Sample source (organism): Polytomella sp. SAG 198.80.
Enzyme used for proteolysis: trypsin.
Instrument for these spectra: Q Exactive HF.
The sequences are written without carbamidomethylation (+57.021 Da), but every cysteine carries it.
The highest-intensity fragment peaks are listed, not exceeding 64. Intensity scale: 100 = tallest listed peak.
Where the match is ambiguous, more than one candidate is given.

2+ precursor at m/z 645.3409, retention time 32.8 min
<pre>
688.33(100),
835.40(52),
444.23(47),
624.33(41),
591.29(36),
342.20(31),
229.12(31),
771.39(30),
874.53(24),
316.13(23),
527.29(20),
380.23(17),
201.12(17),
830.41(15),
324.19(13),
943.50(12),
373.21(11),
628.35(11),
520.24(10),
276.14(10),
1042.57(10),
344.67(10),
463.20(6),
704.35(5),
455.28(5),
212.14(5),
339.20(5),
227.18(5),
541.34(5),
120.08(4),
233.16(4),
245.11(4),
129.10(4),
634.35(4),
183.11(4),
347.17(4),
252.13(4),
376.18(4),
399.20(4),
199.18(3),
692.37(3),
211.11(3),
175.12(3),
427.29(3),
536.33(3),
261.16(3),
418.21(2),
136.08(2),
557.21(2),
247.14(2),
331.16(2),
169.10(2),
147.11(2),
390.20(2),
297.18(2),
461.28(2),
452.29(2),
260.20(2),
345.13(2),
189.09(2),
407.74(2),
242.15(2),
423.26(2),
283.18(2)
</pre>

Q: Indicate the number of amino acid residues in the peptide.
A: The peptide is 11 residues long.

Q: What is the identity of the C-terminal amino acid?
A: Residue: glutamate (E).

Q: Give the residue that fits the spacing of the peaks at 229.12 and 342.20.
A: Peak-to-peak difference 113.08; matches leucine or isoleucine (L/I), residue mass 113.08.

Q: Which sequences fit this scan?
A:
- EVLLFPAM(+15.99)KPE - 99%

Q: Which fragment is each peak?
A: 245.11 y2 | 373.21 y3 | 520.24 y4 | 688.33 y6 | 344.67 y6++ | 835.40 y7 | 418.21 y7++ | 229.12 b2 | 342.20 b3 | 455.28 b4 | 624.33 y6-CH4SO | 211.11 b2-H2O | 324.19 b3-H2O | 201.12 a2 | 427.29 a4 | 169.10 internal PA | 199.18 internal LL-CO | 227.18 internal LL | 233.16 internal LF-CO | 261.16 internal LF | 276.14 internal M(+15.99)K | 316.13 internal PAM(+15.99) | 347.17 internal AM(+15.99)K | 444.23 internal PAM(+15.99)K | 463.20 internal FPAM(+15.99) | 120.08 Imm-F

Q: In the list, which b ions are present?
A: b2, b3 and b4.

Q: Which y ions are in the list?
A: y2, y3, y4, y6 and y7.

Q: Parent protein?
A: Lysine--tRNA ligase (PPAR00522_LOCUS17326, A0A7S0YMZ5, Polytomella parva), residues 623 to 633.